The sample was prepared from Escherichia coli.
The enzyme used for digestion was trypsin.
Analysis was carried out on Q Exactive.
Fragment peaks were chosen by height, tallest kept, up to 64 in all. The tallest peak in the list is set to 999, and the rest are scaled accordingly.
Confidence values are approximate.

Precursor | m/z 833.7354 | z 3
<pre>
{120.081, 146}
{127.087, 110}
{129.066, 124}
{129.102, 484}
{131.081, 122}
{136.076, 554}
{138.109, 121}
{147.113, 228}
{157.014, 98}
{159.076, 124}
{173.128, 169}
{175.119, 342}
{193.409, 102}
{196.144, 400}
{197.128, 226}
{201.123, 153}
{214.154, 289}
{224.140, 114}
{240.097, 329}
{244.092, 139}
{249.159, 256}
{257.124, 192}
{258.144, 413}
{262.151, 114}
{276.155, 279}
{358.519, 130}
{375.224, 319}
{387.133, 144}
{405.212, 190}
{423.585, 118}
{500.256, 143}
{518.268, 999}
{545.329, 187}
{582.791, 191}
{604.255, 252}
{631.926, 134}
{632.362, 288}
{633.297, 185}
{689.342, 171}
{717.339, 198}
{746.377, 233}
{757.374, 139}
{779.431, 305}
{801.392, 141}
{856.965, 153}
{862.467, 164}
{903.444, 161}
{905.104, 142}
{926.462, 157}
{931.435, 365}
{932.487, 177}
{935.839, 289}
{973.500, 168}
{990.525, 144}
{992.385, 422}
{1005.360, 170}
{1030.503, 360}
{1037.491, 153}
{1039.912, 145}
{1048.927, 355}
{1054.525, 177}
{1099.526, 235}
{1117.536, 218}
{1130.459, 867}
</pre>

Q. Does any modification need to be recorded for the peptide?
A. Yes, the peptide carries oxidation on M15.

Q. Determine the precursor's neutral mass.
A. Multiplying (m/z − 1.00728) by 3 gives a neutral mass of 2498.184 Da.

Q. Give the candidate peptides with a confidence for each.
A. AMTYHLDVVSAEQQM[+15.9949]FSGLVEK
How sure: 0.99

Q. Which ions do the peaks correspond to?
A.
  136.076 imm. Y
  129.102 y1-H2O+
  258.144 y2-H2O+
  931.435 b8+
  1030.503 b9+
  375.224 y3+
  779.431 y7+
  632.362 y6+
  276.155 y2+
  604.255 b5+
  1099.526 b10-H2O+
  147.113 y1+
  1117.536 b10+
  717.339 b6+
  582.791 y10-H2O++
  405.212 int FSGL
  545.329 y5+
  1054.525 y9+
  689.342 a6+
  862.467 y8-CH4SO+
  903.444 a8+
  926.462 y8+
  1037.491 y9-NH3+
  120.081 imm. F
  990.525 y9-CH4SO+

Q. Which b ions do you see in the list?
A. b5, b6, b8, b9 and b10.